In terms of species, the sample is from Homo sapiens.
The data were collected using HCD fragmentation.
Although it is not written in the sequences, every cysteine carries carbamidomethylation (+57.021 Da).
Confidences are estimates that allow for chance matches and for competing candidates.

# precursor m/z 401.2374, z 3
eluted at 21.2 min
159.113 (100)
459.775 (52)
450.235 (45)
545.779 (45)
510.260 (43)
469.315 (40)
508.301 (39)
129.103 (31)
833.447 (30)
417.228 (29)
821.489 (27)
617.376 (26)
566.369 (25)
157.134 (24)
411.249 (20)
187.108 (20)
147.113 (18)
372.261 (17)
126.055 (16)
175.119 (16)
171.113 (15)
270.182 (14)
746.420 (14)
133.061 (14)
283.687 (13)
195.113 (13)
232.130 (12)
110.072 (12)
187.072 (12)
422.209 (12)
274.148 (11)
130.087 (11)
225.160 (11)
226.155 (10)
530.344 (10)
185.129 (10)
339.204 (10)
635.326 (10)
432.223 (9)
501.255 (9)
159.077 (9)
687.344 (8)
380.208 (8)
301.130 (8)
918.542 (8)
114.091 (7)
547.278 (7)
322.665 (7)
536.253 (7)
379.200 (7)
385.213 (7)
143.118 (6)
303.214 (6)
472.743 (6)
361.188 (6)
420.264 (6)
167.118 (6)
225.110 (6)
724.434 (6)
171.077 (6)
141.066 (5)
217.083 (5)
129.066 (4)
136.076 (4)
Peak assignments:
- y1-H2O, 129.103
- y1-NH3, 130.087
- y1, 147.113
- a2, 159.113
- b2, 187.108
- y5(2+), 283.687
- y10(3+), 339.204
- y3, 372.261
- PPPS internal, 379.200
- y8(2+), 411.249
- PPPK internal, 420.264
- PPPSA internal, 450.235
- y9(2+), 459.775
- y4, 469.315
- y10(2+), 508.301
- y5, 566.369
- y7, 724.434
- y8, 821.489
- y9, 918.542
Interpretation: SVPPPSAPPPKK
Confidence in the match: confident
Formula: C56H92N14O15
Monoisotopic mass: 1200.6867 Da
Bond coverage: 8 of 11
Protein: Nucleolar and coiled-body phosphoprotein 1 (NOLC1, Q14978)
Organism: Homo sapiens
Residues the ladder does not order: S1-V2, S6-A7, P10-K11